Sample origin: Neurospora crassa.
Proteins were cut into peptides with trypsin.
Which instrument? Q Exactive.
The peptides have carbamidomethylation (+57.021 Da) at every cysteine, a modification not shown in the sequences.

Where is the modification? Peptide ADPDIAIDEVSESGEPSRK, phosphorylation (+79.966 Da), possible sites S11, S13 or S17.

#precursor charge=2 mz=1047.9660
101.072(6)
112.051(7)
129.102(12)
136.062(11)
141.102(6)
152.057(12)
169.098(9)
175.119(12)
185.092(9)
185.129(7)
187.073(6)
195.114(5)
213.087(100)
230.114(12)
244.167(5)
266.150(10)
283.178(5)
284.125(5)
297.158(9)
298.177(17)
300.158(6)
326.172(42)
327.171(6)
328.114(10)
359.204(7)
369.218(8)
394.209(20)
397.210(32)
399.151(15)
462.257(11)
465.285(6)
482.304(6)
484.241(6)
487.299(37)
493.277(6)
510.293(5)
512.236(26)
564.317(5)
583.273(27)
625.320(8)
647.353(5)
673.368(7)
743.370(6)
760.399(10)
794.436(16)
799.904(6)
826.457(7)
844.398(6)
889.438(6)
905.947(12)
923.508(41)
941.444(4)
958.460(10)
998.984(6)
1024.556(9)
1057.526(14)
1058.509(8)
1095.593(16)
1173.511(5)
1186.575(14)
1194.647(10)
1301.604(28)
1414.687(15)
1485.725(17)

With the modification on S11 there is a fit to y7 at 760.399 and y8 at 889.438; with it on S13 there is not. Fits S11, not S17: y4 at 487.299, y6 at 673.368 and y7 at 760.399. The modification is on S11: ADPDIAIDEVS(ph)ESGEPSRK.

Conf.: 99%
Peaks accounted for:
487.299: y4
673.368: y6
760.399: y7
889.438: y8
187.073: b2
284.125: b3
399.151: b4
512.236: b5
583.273: b6
129.102: y1-H2O
743.370: y7-NH3
958.460: y9-H3PO4
1057.526: y10-H3PO4
1186.575: y11-H3PO4
1301.604: y12-H3PO4
1414.687: y13-H3PO4
1485.725: y14-H3PO4
799.904: y15-H3PO4^2
905.947: y17-H3PO4^2
484.241: a5
998.984: prec-H3PO4^2
300.158: DIA internal
326.172: PDI internal
328.114: DPD internal
397.210: PDIA internal
510.293: PDIAI internal
625.320: PDIAID internal